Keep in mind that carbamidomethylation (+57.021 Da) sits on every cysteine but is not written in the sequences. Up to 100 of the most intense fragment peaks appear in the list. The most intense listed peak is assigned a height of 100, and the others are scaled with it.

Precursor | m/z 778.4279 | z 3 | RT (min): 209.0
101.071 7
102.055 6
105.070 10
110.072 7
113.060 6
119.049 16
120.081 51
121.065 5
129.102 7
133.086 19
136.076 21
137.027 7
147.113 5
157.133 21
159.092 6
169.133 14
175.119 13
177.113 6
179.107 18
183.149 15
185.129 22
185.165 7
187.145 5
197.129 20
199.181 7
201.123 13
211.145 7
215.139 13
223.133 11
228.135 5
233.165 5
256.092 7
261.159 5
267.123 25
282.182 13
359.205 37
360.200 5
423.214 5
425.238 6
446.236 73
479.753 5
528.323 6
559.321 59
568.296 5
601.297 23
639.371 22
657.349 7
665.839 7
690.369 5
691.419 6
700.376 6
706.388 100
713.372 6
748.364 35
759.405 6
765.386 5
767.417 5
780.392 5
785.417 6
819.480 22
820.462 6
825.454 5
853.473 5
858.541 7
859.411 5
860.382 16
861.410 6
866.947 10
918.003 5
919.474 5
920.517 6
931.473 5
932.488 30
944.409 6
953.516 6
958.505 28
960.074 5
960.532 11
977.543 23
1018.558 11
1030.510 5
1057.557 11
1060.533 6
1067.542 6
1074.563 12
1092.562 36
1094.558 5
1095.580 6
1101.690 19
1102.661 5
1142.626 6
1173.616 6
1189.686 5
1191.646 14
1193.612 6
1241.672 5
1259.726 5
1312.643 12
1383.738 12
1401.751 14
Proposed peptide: ALPVFEQFPLVDGTLFLSPSR, 0.99
Modifications: none
Formula: C111H169N25O30
Theoretical neutral mass: 2332.2467 Da
Mass error: +6.5 ppm
Observed mass: 2332.262 Da
Assigned peaks: 706.388 = y6+; 446.236 = y4+; 559.321 = y5+; 120.081 = immonium F; 359.205 = y3+; 1092.562 = y10+; 748.364 = int. PVFEQF; 932.488 = b8+; 601.297 = int. PVFEQ; 977.543 = y9+; 185.129 = b2+; 819.480 = y7+; 157.133 = a2+; 197.129 = int. PV; 183.149 = int. LP-CO; 1191.646 = y11+; 169.133 = int. PV-CO; 175.119 = y1+; 201.123 = int. LS; 215.139 = int. TL; 282.182 = b3+; 1074.563 = y10-H2O+; 101.071 = immonium Q; 211.145 = int. LP; 1173.616 = y11-H2O+; 425.238 = int. PLVD; 785.417 = b7+; 920.517 = y8+; 1142.626 = b10+; 102.055 = immonium E; 528.323 = b5+; 187.145 = int. TL-CO; 767.417 = b7-H2O+; 261.159 = int. LF; 233.165 = int. LF-CO

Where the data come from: The sample derives from Homo sapiens. Conditions of this sample: material: prostate tissue, FFPE radical prostatectomy; extract: whole cell protein extract, FASP digest; method: super-SILAC spike-in, SAX fractionation, Q Exactive. Digest: trypsin. Fragmentation: HCD.